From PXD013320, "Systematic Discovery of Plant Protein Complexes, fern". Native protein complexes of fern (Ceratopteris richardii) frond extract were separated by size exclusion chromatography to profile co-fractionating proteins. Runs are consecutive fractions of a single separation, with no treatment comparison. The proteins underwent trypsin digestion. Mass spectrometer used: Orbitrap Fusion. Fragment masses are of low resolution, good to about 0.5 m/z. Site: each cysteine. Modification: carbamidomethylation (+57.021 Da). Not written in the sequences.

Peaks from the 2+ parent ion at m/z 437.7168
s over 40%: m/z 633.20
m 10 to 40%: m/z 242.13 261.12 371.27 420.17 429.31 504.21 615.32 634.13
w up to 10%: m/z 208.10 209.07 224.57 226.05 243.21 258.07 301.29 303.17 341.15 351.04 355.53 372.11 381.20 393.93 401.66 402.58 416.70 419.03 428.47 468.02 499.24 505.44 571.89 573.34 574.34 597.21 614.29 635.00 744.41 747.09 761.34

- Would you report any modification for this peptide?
  No modifications to list.

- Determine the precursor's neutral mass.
  First m/z − 1.00728, then × 2: 873.419 Da.

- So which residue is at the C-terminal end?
  Lysine, written K.

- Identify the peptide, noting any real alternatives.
  LQEGADNK (confidence 99%)

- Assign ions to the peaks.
  242.13 (b(2)), 261.12 (y(2)), 371.27 (b(3)), 372.11 (b(3) M+1), 381.20 (y(7)^2+), 428.47 (p-H2O^2+), 499.24 (b(5)), 504.21 (y(5)), 597.21 (b(6)-NH3), 614.29 (b(6)), 615.32 (y(6)-H2O), 633.20 (y(6)), 634.13 (y(6) M+1), 744.41 (y(7)-NH3), 761.34 (y(7))

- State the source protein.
  SMP-30/Gluconolactonase/LRE-like region domain-containing protein (KP509_08G052000, A0A8T2UAG0), residues 150 to 157 (not unique: other genes encoding it, 1).

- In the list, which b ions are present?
  b2, b3, b5 and b6.

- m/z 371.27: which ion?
  Assignment for m/z 371.27: b(3), i.e. the first 3 residues (LQE), charge 1+.